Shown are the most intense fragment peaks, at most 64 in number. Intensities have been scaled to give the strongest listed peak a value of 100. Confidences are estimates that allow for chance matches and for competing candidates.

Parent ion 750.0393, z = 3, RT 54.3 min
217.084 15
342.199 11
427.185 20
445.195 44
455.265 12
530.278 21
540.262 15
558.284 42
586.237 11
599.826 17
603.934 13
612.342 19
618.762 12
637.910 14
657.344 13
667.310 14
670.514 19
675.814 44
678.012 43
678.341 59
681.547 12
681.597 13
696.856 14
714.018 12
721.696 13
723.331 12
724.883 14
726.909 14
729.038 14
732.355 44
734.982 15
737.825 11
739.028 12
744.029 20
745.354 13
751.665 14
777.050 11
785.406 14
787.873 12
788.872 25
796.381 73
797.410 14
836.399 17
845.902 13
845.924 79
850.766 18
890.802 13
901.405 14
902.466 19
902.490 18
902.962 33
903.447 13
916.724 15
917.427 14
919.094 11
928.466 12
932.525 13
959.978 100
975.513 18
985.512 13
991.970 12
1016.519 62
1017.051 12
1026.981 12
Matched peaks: 675.81 y10^2; 732.36 y11^2 +I; 796.38 y12^2 +Q; 845.92 y13^2 +V; 902.47 y14^2 +L; 959.98 y15^2 +D; 1016.52 y16^2 +I; 678.01 y16^3; 217.08 b2 +SE; 445.20 b4 +ID; 558.28 b5 +L; 657.34 b6 +V; 785.41 b7 +Q; 724.88 b12^2; 667.31 y10-NH3^2; 787.87 y12-NH3^2; 427.19 b4-H2O; 540.26 b5-H2O; 744.03 precursor-H2O^3; 678.34 y16^3+i; 902.96 y14^2+i
Proposed sequence: SEIDLVQIKQM(+15.99)FSQM(+15.99)YQK (0.90)
Modifications: oxidation on M11 and oxidation on M15
Molecular formula: C98H158N24O32S2
Theoretical neutral mass: 2247.0915 Da
Error: +2.0 ppm
Share of listed intensity explained: 56%
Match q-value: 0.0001
Protein's organism: Bos taurus
Observed mass: 2247.096 Da
Order taken from the database: S1-E2, K9-F12, S13-K18

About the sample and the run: The sample material stems from Bos taurus. Sample details: material: feces; setting: rewilded free-ranging herd, forest and coastal foraging; extract: microbial cell protein, in-gel tryptic digest. The enzyme used for digestion was trypsin. Spectra were acquired on timsTOF Pro.